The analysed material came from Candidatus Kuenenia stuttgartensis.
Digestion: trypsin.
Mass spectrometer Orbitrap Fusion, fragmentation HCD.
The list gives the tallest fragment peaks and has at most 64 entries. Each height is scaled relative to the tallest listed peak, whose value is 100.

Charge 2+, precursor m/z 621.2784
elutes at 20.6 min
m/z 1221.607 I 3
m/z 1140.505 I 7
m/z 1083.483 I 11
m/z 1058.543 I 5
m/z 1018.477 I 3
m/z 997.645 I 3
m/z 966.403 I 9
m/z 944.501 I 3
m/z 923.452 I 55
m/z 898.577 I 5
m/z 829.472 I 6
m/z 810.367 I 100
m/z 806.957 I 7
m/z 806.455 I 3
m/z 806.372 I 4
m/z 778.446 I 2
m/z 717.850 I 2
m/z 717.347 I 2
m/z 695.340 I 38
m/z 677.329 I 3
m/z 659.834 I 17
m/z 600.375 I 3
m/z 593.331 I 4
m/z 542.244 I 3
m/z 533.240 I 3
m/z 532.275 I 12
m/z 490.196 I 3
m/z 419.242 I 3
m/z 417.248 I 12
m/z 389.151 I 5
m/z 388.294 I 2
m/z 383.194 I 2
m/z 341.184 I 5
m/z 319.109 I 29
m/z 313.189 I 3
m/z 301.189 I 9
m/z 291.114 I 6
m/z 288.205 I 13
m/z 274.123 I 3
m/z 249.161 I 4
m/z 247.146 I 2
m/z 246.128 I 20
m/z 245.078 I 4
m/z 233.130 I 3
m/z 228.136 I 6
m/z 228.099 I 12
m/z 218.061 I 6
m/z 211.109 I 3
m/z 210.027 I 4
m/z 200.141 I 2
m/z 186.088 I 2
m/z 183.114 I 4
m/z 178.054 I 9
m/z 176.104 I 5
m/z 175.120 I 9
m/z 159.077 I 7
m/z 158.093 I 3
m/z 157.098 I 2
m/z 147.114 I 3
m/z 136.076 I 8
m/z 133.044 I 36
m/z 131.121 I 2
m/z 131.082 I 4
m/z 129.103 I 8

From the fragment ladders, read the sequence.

The 2+ precursor ion, m/z 621.2784, has neutral mass 1240.542 Da.

y series from the C-terminal end, starting value H2O + H+ (19.018):
y1 175.120: +156.102 = R
y2 288.205: +113.085 = L/I
y3 417.248: +129.043 = E
y4 532.275: +115.027 = D
y5 695.340: +163.065 = Y
y6 810.367: +115.027 = D
y7 923.452: +113.085 = L/I
y8 1083.483: +160.031 = C(+57.02)
y9 1140.505: +57.022 = G
Delta (MH+ - last y): 101.04 = T

b ions, from the N-terminus, starting at a proton (1.007):
b2 159.077: +158.070 = a gap that fits A + S, or G + T (order open)
b3 319.109: +160.032 = C(+57.02)

The peptide comes out as TGC(+57.02)IDYDELR, calculated mass 1240.539 Da. These steps cannot tell L from I.

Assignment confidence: near certain
Peak labels: y1 at 175.120 | y2 at 288.205 | y3 at 417.248 | y4 at 532.275 | y5 at 695.340 | y6 at 810.367 | y7 at 923.452 | y8 at 1083.483 | y8 2+ at 542.244 | y9 at 1140.505 | b2 at 159.077 | b3 at 319.109 | y1-NH3 at 158.093 | y5-H2O at 677.329 | y8-H2O 2+ at 533.240 | a2 at 131.082 | a3 at 291.114 | GC(+57.02) internal at 218.061 | DE internal at 245.078 | C(+57.02)I-CO internal at 246.128 | C(+57.02)I internal at 274.123 | C(+57.02)ID internal at 389.151 | imm C(cam) at 133.044 | imm Y at 136.076